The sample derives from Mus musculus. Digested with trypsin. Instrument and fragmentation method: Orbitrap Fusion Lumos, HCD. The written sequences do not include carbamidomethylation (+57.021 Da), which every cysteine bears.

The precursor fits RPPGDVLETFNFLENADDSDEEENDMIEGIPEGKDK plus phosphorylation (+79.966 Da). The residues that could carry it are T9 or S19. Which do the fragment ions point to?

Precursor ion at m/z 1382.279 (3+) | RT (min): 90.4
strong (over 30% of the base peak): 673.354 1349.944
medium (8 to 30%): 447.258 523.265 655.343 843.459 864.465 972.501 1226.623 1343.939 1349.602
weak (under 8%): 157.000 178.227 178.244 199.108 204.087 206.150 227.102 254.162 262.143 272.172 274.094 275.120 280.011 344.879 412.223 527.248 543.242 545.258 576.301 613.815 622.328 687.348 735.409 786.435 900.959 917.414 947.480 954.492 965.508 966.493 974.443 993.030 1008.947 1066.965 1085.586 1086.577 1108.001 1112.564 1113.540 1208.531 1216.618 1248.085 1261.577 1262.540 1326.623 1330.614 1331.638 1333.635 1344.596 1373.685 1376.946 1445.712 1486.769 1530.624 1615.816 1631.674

Modification at S19 explains b12^2+ at 687.348, b10 at 1112.564 and b11 at 1226.623; modification at T9 does not. So it is S19: RPPGDVLETFNFLENADDS(ph)DEEENDMIEGIPEGKDK.

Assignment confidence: 0.99
Annotation: {"internal-PE-CO": 199.108, "internal-PE": 227.102, "b2": 254.162, "y2": 262.143, "internal-PEGK": 412.223, "y4": 447.258, "b5": 523.265, "internal-PEGKD": 527.248, "y5": 576.301, "b11^2+": 613.815, "b6": 622.328, "y6-H2O": 655.343, "y6": 673.354, "b12^2+": 687.348, "b7": 735.409, "y7": 786.435, "y8": 843.459, "b8": 864.465, "b16^2+": 900.959, "y9-H2O": 954.492, "b9": 965.508, "y9": 972.501, "y17^2+": 974.443, "y18-H3PO4^2+": 1008.947, "y10": 1085.586, "b20-H3PO4^2+": 1108.001, "b10": 1112.564, "y11": 1216.618, "b11": 1226.623, "y12": 1331.638, "precursor-H3PO4^3+": 1349.602, "b12": 1373.685, "y13": 1445.712, "b13": 1486.769, "b26^2+": 1530.624, "b14": 1615.816}